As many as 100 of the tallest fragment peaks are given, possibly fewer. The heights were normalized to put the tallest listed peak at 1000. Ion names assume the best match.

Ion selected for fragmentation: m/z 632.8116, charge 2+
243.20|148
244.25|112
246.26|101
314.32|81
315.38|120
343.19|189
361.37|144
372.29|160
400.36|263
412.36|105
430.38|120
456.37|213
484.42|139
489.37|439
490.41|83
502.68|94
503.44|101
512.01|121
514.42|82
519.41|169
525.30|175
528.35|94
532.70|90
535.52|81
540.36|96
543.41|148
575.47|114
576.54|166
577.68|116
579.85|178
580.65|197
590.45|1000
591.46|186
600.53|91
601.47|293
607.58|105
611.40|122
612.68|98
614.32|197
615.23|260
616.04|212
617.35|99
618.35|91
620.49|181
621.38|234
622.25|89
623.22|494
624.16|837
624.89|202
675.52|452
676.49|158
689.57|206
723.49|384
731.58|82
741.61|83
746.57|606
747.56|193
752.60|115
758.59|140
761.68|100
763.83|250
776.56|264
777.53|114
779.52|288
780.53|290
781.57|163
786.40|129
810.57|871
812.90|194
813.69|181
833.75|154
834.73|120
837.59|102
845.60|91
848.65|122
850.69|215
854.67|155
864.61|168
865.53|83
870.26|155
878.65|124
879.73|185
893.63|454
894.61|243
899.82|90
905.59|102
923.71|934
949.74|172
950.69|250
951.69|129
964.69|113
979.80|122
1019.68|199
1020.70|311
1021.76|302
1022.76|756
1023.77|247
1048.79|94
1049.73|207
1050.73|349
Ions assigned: y(2) = 246.26, y(3) = 361.37, y(5) = 489.37, y(6) = 590.45, y(7) = 689.57, y(8) = 746.57, y(9) = 893.63, y(10) = 1022.76, b(2) = 243.20, b(3) = 372.29, b(4) = 519.41, b(6) = 675.52, b(7) = 776.56, b(10) = 1019.68, b(5) or y(11)^2 = 576.54, p-18^2 = 624.16, y(5) isotope = 490.41, y(6) isotope = 591.46, b(6) isotope = 676.49, y(8) isotope = 747.56, b(7) isotope = 777.53, y(9) isotope = 894.61, y(10) isotope = 1023.77
Sequences that fit:
  LEEFGVTGADAR | 0.99
Modified residues: none; Calculated mass: 1263.6095 Da; Precursor neutral mass: 1263.609 Da; Stretches of unproven order: L1-E2, G8-A9, A11-R12

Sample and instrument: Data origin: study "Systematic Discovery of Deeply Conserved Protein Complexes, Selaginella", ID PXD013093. The specimen is from Selaginella moellendorffii. Proteolysis was carried out with trypsin. Note that the instrument was Orbitrap Fusion Lumos. MS2 resolution: low (0.5 m/z tolerance).